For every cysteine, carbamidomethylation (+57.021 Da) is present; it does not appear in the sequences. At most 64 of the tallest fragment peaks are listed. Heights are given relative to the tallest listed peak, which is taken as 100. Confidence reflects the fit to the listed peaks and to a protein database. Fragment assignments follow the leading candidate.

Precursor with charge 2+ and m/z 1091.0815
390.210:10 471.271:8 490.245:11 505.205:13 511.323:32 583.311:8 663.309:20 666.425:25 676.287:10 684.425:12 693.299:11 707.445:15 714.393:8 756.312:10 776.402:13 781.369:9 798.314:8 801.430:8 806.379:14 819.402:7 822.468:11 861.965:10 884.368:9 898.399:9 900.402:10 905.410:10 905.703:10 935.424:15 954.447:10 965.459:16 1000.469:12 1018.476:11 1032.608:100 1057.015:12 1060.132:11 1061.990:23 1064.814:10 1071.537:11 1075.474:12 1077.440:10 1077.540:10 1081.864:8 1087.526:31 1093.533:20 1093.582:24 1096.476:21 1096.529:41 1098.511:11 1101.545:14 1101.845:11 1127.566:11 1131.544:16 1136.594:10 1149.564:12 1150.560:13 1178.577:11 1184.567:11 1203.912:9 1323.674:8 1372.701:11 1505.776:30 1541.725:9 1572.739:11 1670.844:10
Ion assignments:
- 511.323: y5
- 707.445: y7 +PV
- 822.468: y8 +D
- 1032.608: y10 +PL
- 693.299: b6
- 806.379: b7 +I
- 935.424: b8 +E
- 1149.564: b10 +TI
- 1670.844: b15
- 1018.476: b9-H2O
- 1131.544: b10-H2O
- 1150.560: b10 isotope
Matches:
1. LNSACFIETIPLDPVPPVAK (confidence 0.90)
Chemical formula: C100H161N23O29S | Precursor mass error: -3.1 ppm | Explained intensity: 28% | Bond coverage: 7 of 19 | Observed mass: 2180.148 Da | Order not shown by the fragments: L1-F6, T9-I10, P11-L12, P14-V15, P16-K20

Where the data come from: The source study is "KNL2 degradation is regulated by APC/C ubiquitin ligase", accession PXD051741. The sample originates from Arabidopsis thaliana. Conditions of this sample: extract: IgG bead affinity purification, in-gel tryptic digest. The enzyme used for digestion was trypsin. For these measurements the instrument was maXis.